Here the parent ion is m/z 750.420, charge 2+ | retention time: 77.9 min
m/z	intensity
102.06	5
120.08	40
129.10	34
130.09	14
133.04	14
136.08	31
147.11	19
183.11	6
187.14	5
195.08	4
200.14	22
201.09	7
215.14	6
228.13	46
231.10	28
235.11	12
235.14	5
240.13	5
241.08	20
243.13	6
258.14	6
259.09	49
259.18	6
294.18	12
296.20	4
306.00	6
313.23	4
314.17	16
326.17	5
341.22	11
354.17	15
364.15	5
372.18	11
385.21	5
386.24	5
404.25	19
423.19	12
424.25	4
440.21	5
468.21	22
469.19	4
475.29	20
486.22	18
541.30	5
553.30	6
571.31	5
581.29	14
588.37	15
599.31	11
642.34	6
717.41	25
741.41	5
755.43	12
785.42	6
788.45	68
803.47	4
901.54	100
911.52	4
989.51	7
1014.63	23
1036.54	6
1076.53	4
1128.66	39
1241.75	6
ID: EELNILAEIAKEK (confidence 0.99)
PTMs: none
Chemical formula: C66H114N16O23
Calculated monoisotopic mass: 1498.8243 Da
Matched intensity: 75%
Cleavages seen: 10 of 12
Neutral mass: 1498.825 Da
What each peak is:
901.54,y8
788.45,y7
259.09,b2
228.13,internal LN
1128.66,y10
129.10,y1-H2O
231.10,a2
717.41,y6
1014.63,y9
200.14,internal AK
468.21,b4-H2O
475.29,y4
241.08,b2-H2O
404.25,y3
147.11,y1
486.22,b4
314.17,internal LAE
588.37,y5
354.17,b3-H2O
581.29,b5-H2O
130.09,y1-NH3
599.31,b5
341.22,internal LNI
372.18,b3
201.09,internal AE
215.14,internal EL-CO
258.14,y2-H2O
1241.75,y11
243.13,internal EL
102.06,a1
741.41,parent-H2O 2+
385.21,internal AEIA
571.31,a5
386.24,y3-H2O
313.23,internal IAK
469.19,b4-NH3

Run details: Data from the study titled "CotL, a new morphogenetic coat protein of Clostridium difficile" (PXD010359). The sample was taken from Clostridioides difficile 630. Sample details: strain: 630; material: spores; extract: total spore proteins, urea 8 M. Proteolysis: trypsin. The spectra come from Q Exactive HF, and fragmentation was by HCD.